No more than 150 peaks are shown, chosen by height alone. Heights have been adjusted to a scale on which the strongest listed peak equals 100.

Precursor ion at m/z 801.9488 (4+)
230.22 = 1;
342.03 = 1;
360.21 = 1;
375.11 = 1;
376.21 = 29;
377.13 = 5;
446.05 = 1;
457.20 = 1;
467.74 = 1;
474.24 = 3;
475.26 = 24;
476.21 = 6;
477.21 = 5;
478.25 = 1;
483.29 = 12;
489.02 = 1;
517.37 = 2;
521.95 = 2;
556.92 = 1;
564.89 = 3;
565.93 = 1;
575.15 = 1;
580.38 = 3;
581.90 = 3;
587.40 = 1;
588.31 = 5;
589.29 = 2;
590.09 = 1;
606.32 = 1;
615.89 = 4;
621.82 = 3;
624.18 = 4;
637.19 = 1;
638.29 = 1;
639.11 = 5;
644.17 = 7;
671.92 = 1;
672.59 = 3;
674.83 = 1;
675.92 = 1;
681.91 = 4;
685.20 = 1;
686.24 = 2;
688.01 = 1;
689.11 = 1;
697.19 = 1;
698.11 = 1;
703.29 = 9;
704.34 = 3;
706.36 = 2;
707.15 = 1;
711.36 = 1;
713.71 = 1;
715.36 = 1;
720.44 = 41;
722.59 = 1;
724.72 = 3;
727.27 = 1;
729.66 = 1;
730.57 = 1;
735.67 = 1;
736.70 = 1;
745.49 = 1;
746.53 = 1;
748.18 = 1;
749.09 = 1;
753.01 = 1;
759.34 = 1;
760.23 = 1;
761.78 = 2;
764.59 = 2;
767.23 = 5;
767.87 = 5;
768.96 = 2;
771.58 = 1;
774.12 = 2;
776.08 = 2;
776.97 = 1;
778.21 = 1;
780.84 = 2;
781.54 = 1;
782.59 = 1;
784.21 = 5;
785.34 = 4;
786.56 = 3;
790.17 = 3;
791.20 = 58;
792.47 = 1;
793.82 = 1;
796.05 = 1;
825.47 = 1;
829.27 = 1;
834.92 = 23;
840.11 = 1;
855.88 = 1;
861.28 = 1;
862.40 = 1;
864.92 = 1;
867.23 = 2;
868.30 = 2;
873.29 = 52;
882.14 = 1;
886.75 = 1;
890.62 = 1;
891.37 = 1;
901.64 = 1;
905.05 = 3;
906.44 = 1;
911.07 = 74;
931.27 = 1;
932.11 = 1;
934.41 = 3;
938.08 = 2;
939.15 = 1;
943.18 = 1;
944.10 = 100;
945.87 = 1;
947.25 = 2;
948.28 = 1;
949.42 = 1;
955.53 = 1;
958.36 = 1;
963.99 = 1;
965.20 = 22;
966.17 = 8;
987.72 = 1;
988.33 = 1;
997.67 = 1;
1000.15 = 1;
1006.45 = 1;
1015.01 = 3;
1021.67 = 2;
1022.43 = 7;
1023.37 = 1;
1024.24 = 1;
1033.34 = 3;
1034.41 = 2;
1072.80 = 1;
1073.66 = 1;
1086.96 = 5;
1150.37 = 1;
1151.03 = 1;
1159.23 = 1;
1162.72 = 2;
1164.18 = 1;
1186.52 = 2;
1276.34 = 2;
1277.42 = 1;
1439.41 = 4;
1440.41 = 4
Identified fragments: y1 (376.21) | y2 (475.26) | y3 (588.31) | y4 (703.29) | y7^2 (517.37) | y8^2 (581.90) | b15^2 (965.20) | y1 isotope (377.13) | y2 isotope (476.21) | y3 isotope (589.29) | y4 isotope (704.34)
First choice: [TMT6plex]-LDNSSGASVVAIDNK[TMT6plex]IEQAMDLVK[TMT6plex]
Confidence: good, 90%
Lower-ranked matches: n/a
Formula: C130[13C]12H241N32[15N]3O45S | Theoretical neutral mass: 3203.7680 Da | Matched intensity: 16% | Bond coverage: 7 of 23 | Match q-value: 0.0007 | Protein: Isoform 2 of TSC22 domain family protein 1 (Tsc22d1, P62500-2) | Protein positions: 39-62

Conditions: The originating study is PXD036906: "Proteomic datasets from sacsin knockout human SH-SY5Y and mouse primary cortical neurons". The sample was taken from Mus musculus. The digest was prepared with trypsin. How were the ions fragmented? By CID. The fragment scans are low resolution (about ±0.5 m/z).